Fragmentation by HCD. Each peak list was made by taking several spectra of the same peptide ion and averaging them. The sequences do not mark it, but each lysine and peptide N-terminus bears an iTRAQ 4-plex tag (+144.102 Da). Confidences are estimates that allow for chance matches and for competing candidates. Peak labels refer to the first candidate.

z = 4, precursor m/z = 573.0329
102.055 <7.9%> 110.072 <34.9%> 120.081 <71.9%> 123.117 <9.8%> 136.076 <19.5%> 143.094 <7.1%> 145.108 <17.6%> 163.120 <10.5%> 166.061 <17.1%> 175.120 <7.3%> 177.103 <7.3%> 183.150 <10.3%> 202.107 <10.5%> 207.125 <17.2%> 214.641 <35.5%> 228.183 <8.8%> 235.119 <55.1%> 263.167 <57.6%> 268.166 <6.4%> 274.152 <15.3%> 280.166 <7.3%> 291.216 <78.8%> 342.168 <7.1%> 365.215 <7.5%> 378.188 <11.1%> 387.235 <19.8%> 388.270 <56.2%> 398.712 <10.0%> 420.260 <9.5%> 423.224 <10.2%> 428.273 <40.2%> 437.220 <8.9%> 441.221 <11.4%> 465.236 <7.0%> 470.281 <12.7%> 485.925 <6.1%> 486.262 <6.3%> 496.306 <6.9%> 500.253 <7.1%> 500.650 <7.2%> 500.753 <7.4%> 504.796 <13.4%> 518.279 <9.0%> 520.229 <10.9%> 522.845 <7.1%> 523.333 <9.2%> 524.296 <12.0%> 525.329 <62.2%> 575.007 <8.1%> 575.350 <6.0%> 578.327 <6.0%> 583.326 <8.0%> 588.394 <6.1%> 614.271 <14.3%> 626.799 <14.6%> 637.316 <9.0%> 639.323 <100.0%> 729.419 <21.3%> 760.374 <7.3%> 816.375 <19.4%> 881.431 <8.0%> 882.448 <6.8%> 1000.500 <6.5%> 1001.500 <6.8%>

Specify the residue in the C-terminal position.
Lysine [K].

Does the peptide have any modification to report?
Yes, the peptide is modified: phosphorylation on S9.

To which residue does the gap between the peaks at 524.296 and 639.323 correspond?
The interval measures 115.027 and matches aspartate (D), residue mass 115.027.

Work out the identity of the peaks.
291.22 y1, 428.27 y2, 214.64 y2²⁺, 525.33 y3, 263.17 y3²⁺, 729.42 y5, 365.22 y5²⁺, 470.28 y7²⁺, 274.15 b1, 387.24 b2, 524.30 b3, 639.32 b4, 437.22 b6²⁺, 504.80 y8-H3PO4²⁺, 578.33 y9-H3PO4²⁺, 626.80 b9-H3PO4²⁺, 760.37 b12-H3PO4²⁺, 496.31 a3, 207.13 internal PH-CO, 235.12 internal PH, 268.17 internal PIG, 102.06 immonium E, 110.07 immonium H, 120.08 immonium F, 136.08 immonium Y, 145.11 whole tag

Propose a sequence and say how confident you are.
1. ELHDPHYFS[+79.9663]PIGFPHK | 99%

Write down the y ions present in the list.
y1, y2, y3, y5 and y7.

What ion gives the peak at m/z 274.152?
Peak m/z 274.152 -> b1: the first residue (E), charge 1+.

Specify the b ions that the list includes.
b1, b2, b3, b4 and b6.